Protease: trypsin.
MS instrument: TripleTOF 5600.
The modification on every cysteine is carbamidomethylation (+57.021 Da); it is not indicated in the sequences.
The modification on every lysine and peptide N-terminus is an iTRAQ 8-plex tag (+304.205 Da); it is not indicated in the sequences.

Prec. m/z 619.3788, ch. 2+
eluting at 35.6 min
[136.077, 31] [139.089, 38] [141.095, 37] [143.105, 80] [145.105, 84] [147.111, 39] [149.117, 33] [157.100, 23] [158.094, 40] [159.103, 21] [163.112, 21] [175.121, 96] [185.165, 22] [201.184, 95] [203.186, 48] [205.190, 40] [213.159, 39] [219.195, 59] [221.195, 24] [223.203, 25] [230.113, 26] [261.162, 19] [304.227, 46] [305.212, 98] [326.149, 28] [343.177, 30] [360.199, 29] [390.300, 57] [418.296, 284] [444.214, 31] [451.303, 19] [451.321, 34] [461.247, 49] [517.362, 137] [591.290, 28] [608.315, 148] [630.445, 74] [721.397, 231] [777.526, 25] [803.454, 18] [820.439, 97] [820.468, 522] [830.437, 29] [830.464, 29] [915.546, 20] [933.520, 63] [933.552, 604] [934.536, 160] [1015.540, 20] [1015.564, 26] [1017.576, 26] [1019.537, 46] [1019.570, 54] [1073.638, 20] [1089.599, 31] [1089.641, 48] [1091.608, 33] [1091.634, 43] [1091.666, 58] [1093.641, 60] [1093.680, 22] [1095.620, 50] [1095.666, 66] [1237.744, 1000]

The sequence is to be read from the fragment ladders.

The precursor ion at m/z 619.3788 carries charge 2+, so its neutral mass is 1236.743 Da.

Reading the y ions from the C-terminus, with water plus a proton (19.018) as the start:
y1 175.121: +156.103 = R
y3 360.199: +185.078 = tentatively A + N, or G + Q, order unknown
y4 461.247: +101.048 = T
y5 608.315: +147.068 = F
y6 721.397: +113.082 = L/I
y7 820.468: +99.071 = V
From the final y ion to the whole peptide (MH+): 417.28 = L/I with the terminal +304.21

b series, N-terminal end first, starting from the mass of a proton (1.007):
b1 418.296: +417.289 = L/I with the terminal +304.21
b2 517.362: +99.066 = V
b3 630.445: +113.083 = L/I
b4 777.526: +147.081 = F

From these steps alone: LVLFT<gap 185.078>R. Leu and Ile weigh the same, so both are written L.

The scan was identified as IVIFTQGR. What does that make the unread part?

The gap of 185.078 is QG, calculated 185.080.
The peptide's calculated mass is 1236.750 Da.

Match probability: 0.99
Explained peaks: y1-NH3 at 158.094, y1 at 175.121, intact tag at 305.212, y3-NH3 at 343.177, y3 at 360.199, a1 at 390.300, b1 at 418.296, y4-NH3 at 444.214, y4 at 461.247, b2 at 517.362, y5-NH3 at 591.290, y5 at 608.315, b3 at 630.445, y6 at 721.397, b4 at 777.526, y7 at 820.468